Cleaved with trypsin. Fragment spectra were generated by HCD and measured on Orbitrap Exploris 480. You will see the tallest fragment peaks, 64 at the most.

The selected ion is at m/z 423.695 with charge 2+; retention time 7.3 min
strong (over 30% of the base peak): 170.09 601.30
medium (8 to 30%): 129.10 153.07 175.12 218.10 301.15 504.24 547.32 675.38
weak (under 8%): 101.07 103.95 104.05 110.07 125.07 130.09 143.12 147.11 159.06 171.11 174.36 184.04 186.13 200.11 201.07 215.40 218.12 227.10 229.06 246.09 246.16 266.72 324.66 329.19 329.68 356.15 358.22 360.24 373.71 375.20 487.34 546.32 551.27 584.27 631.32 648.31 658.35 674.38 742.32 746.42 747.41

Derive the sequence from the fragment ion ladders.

Precursor m/z 423.695 at 2+ works out to 845.375 Da neutral mass.

y-ion series, C-terminus onward, starting at 19.018 (water plus a proton):
y1 175.12: +156.10 = R
y2 246.16: +71.04 = A
y3 375.20: +129.04 = E
y4 504.24: +129.04 = E
y5 601.30: +97.06 = P
From the last y ion to the whole peptide (MH+): 245.08 = possibly M + N

That gives (245.08 Da)PEEAR; these steps do not settle the rest.

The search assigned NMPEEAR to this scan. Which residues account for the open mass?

- NM: calculated 245.083, observed 245.08
Calculated mass 845.370 Da; observed 845.375 Da.

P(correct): 99%
Ion assignments: {"y_5": 601.30, "y_5^2+": 301.15, "a_2": 218.10, "y_4": 504.24, "y_1": 175.12, "y_2": 246.16, "y_3": 375.20, "Imm-M": 104.05, "b_2": 246.09, "y_5-NH3": 584.27, "int(PEE)": 356.15, "int(PE)": 227.10, "b_2-NH3": 229.06}